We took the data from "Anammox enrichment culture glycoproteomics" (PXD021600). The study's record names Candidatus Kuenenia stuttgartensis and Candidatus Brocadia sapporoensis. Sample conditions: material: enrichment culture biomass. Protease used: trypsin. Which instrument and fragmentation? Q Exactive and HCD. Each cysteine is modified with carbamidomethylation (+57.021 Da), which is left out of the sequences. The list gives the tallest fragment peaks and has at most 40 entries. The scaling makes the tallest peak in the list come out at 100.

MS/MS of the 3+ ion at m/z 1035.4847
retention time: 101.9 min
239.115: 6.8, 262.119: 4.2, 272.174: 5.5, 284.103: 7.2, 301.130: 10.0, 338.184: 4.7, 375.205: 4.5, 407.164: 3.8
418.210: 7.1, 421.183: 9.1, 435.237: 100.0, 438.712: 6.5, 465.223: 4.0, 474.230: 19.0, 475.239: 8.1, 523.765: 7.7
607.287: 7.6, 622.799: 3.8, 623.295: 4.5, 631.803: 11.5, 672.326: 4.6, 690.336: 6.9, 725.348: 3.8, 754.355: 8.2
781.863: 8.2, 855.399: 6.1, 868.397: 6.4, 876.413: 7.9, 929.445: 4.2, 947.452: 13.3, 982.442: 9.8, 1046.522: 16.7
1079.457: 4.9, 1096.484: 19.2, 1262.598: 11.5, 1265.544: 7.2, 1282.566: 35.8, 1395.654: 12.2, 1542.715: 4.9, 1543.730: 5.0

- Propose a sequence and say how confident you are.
  HTVHSQWAVTDWNFIWNNNFGDPYR
Est. probability: 99%
Competing matches: -

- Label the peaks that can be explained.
  435.237: y3
607.287: y5
754.355: y6
868.397: y7
982.442: y8
1096.484: y9
1282.566: y10
1395.654: y11
1542.715: y12
239.115: b2
338.184: b3
475.239: b4
690.336: b6
876.413: b7
438.712: b7^2
947.452: b8
474.230: b8^2
1046.522: b9
523.765: b9^2
1262.598: b11
631.803: b11^2
781.863: b13^2
855.399: b14^2
418.210: y3-NH3
1079.457: y9-NH3
1265.544: y10-NH3
672.326: b6-H2O
929.445: b8-H2O
465.223: b8-H2O^2
622.799: b11-H2O^2
623.295: b11-NH3^2
262.119: int(NF)
301.130: int(WN)
375.205: int(NFI)
1543.730: y12 13C

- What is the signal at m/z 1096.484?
  Assignment for m/z 1096.484: y9, i.e. the last 9 residues (NNNFGDPYR), charge 1+.

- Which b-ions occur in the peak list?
  b2, b3, b4, b6, b7, b8, b9, b11, b13 and b14.

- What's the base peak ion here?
  At m/z 435.237 the ion is y3, which denotes the last 3 residues (PYR), charge 1+.